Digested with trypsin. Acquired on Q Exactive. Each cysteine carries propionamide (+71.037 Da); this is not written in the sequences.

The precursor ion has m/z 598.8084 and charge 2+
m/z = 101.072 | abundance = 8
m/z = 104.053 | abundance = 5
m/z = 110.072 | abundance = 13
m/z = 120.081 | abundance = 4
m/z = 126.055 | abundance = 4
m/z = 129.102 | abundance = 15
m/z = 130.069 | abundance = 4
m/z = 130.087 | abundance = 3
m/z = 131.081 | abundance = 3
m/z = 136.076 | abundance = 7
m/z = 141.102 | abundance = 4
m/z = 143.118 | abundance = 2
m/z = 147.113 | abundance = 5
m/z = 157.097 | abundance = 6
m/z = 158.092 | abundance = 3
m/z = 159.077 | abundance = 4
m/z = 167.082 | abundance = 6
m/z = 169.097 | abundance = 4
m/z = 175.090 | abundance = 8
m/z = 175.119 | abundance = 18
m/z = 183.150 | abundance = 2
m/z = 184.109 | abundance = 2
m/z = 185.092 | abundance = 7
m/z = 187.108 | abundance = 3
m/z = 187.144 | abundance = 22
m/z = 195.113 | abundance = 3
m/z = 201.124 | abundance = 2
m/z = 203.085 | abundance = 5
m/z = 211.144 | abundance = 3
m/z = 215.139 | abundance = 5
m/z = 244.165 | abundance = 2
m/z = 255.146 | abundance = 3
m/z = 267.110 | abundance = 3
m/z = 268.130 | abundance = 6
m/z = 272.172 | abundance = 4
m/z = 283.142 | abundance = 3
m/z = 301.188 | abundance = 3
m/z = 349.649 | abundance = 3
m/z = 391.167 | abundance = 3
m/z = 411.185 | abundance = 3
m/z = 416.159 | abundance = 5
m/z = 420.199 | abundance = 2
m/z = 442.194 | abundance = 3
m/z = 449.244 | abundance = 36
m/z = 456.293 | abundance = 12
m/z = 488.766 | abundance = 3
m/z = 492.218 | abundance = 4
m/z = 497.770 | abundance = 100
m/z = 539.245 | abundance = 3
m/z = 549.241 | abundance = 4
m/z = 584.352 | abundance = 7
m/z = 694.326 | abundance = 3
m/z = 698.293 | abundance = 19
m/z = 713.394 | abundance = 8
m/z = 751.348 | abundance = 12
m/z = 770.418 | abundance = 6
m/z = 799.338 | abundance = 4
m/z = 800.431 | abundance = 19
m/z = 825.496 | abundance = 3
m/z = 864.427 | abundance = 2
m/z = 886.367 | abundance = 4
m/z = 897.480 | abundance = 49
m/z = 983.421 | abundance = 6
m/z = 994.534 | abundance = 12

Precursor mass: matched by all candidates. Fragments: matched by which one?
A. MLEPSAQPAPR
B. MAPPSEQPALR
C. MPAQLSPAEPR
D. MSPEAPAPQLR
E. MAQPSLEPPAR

Option: B; peptide: MAPPSEQPALR.

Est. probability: 99%
Annotation:
immonium Q 101.072
immonium M 104.053
internal AP-CO 141.102
internal PS-CO 157.097
y1-NH3 158.092
internal PS-H2O 167.082
internal AP 169.097
a2 175.090
y1 175.119
internal PS 185.092
internal PP 195.113
b2 203.085
internal PPSE 411.185
internal PSEQ 442.194
y8 2+ 449.244
y4 456.293
y9-H2O 2+ 488.766
y9 2+ 497.770
internal PPSEQ 539.245
y5 584.352
y6 713.394
y7 800.431
y8 897.480
y9 994.534